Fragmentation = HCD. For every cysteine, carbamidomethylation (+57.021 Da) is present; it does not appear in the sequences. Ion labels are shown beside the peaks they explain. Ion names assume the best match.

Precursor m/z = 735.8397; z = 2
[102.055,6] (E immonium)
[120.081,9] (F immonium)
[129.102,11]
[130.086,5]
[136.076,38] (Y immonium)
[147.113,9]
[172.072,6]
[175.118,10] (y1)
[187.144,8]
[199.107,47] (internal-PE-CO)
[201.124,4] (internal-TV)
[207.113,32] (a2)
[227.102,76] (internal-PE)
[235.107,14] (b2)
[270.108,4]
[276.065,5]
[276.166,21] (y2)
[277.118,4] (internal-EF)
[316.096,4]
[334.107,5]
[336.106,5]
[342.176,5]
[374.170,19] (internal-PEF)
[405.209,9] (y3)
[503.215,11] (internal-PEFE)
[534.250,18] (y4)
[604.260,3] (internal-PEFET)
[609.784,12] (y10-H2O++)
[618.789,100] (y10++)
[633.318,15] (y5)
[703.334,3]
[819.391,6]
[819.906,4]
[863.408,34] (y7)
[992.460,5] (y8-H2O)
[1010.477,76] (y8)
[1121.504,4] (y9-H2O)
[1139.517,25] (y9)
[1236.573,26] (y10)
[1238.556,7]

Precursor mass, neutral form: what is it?
The value is 1469.665 Da, the product of (m/z − 1.00728) and 2.

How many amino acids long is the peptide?
12 residues in total.

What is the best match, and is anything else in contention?
YAPEFETVEETR
How sure: 0.99

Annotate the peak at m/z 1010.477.
The ion y8 accounts for m/z 1010.477: the last 8 residues (FETVEETR), charge 1+.

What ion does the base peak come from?
Identity of m/z 618.789: y10++ - the last 10 residues (PEFETVEETR), charge 2+.